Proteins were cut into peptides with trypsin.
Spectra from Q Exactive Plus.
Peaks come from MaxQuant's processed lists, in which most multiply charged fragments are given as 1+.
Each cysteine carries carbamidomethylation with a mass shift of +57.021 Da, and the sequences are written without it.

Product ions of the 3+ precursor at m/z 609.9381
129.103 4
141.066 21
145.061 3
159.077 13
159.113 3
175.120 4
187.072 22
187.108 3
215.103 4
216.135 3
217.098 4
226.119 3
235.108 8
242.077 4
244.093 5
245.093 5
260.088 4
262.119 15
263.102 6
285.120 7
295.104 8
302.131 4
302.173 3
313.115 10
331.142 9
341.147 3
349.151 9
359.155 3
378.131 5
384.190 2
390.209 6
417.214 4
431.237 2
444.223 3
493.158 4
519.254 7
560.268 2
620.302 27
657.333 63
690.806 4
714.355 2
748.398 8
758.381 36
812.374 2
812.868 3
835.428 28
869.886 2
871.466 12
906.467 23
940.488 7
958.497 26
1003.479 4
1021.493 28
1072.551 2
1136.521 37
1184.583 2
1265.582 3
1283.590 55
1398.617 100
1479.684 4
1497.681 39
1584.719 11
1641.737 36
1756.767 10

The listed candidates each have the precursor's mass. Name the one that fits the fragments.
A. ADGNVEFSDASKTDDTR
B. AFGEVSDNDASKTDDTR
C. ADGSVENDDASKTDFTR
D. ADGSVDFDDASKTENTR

Option D.

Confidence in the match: 0.99
Matched peaks: 175.12 -> y1 | 390.21 -> y3 | 519.25 -> y4 | 620.30 -> y5 | 748.40 -> y6 | 835.43 -> y7 | 906.47 -> y8 | 1021.49 -> y9 | 1136.52 -> y10 | 1283.59 -> y11 | 1398.62 -> y12 | 1497.68 -> y13 | 1584.72 -> y14 | 1641.74 -> y15 | 1756.77 -> y16 | 187.07 -> b2 | 244.09 -> b3 | 1003.48 -> y9-H2O | 1265.58 -> y11-H2O | 690.81 -> y12-H2O++ | 1479.68 -> y13-H2O | 812.37 -> y15-H2O++ | 812.87 -> y15-NH3++ | 869.89 -> y16-H2O++ | 313.12 -> b4-H2O | 159.08 -> a2 | 145.06 -> internal GS | 159.11 -> internal SV-CO | 187.11 -> internal SV | 215.10 -> internal VD | 216.14 -> internal SK | 235.11 -> internal DF-CO | 242.08 -> internal DGS-H2O | 260.09 -> internal DGS | 263.10 -> internal DF | 302.13 -> internal SVD | 359.16 -> internal DGSV | 378.13 -> internal DFD | 493.16 -> internal DFDD